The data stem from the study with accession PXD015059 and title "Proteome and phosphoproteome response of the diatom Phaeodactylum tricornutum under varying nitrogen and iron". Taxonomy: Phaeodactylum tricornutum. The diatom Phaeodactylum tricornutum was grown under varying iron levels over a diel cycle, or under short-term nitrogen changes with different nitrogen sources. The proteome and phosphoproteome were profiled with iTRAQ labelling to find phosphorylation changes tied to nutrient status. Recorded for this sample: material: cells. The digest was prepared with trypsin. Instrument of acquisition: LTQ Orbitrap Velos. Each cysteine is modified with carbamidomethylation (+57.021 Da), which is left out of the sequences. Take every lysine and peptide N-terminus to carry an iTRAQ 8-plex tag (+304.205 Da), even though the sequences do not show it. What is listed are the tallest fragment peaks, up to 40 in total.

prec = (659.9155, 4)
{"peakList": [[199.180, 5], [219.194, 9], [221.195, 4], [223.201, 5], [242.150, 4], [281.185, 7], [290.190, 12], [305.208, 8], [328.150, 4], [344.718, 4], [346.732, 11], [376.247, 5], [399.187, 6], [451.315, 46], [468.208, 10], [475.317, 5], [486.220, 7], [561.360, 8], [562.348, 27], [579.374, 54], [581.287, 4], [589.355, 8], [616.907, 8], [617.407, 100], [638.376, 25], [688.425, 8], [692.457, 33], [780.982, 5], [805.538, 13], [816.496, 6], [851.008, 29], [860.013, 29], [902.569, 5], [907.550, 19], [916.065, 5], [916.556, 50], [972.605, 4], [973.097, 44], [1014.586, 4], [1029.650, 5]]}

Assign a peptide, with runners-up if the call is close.
AVNVLKPTEASLLIQK [99%]

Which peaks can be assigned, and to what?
{"451.315": "y1", "579.374": "y2", "290.190": "y2++", "692.457": "y3", "346.732": "y3++", "805.538": "y4", "376.247": "b1", "475.317": "b2", "589.355": "b3", "688.425": "b4", "617.407": "b6++", "780.982": "b9++", "816.496": "b10++", "860.013": "b11++", "916.556": "b12++", "973.097": "b13++", "562.348": "y2-NH3", "851.008": "b11-H2O++", "907.550": "b12-H2O++", "561.360": "a3", "242.150": "int IQ", "328.150": "int PTE", "399.187": "int PTEA", "486.220": "int PTEAS"}

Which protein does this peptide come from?
Biotin carboxylase (ACC2, B7GEB5), residues 2174 to 2189.

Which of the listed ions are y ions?
y1, y2, y3 and y4.